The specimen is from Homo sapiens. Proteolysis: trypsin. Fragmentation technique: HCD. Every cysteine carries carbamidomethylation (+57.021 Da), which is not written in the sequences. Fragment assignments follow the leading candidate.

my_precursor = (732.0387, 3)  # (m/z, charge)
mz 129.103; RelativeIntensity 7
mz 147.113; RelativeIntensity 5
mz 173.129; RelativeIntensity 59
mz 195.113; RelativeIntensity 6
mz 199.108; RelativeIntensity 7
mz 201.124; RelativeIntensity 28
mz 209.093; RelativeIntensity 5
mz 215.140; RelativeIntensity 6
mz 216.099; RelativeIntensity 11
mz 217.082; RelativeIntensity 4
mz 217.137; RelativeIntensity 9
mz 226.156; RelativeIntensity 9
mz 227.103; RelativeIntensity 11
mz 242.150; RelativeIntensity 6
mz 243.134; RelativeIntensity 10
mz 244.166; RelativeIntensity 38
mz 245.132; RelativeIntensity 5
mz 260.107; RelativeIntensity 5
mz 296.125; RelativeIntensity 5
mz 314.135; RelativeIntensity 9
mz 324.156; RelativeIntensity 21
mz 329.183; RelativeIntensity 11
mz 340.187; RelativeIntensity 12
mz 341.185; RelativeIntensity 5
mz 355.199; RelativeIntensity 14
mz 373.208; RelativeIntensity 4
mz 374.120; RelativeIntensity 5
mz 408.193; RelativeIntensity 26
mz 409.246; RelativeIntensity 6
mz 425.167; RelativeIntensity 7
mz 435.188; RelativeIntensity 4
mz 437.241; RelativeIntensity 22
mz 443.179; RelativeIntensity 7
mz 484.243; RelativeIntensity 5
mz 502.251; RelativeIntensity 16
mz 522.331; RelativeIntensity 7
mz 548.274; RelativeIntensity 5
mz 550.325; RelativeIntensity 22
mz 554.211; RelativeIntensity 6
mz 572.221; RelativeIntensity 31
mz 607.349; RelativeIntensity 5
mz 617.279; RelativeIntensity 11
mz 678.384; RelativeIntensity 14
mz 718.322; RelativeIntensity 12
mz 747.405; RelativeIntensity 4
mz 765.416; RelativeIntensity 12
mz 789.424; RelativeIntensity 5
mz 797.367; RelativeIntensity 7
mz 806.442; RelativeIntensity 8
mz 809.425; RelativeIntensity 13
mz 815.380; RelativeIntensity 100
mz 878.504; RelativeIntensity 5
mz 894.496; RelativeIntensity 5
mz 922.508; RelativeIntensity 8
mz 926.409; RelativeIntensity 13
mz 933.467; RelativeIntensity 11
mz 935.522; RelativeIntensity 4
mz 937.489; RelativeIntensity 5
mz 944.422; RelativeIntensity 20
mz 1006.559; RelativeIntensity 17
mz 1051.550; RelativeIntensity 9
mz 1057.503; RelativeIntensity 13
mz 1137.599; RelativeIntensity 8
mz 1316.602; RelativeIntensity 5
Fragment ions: y1 +K = 147.113, y2 +P = 244.166, y3 +E = 373.208, y4 +E = 502.251, y5 +D = 617.279, y6 +T = 718.322, y7 +P = 815.380, y7^2 = 408.193, y8 +E = 944.422, y9 +L = 1057.503, y12 +GAM = 1316.602, y17^2 = 933.467, b2 +SL = 201.124, b3 +Q = 329.183, b7 = 765.416, b8 +I = 878.504, b9 +G = 935.522, b10 +A = 1006.559, b11 +M = 1137.599, y1-H2O = 129.103, y2-H2O = 226.156, y3-H2O = 355.199, y4-H2O = 484.243, y7-H2O = 797.367, y8-H2O = 926.409, b7-H2O = 747.405, a2 = 173.129, internal PP = 195.113, internal PT = 199.108, internal PE-H2O = 209.093, internal EL-CO = 215.140, internal TD = 217.082, internal ML-CO = 217.137, internal PE = 227.103, internal LQ = 242.150, internal EL = 243.134, internal ML = 245.132, internal GAM = 260.107, internal PTD-H2O = 296.125, internal PTD = 314.135, internal PPE = 324.156, internal PEL = 340.187, internal DEE = 374.120, internal PPEL = 437.241, internal EPTD = 443.179, internal PPELI = 550.325, internal PTDEE = 572.221, internal PPELIG = 607.349
Best hit: SLQPPELIGAMLEPTDEEPK (0.99)
Monoisotopic mass: 2193.0875 Da
Precursor mass error: +3.1 ppm
Bond coverage: 15 of 19
Measured neutral mass: 2193.094 Da
Residues the ladder does not order: S1-L2, P4-L7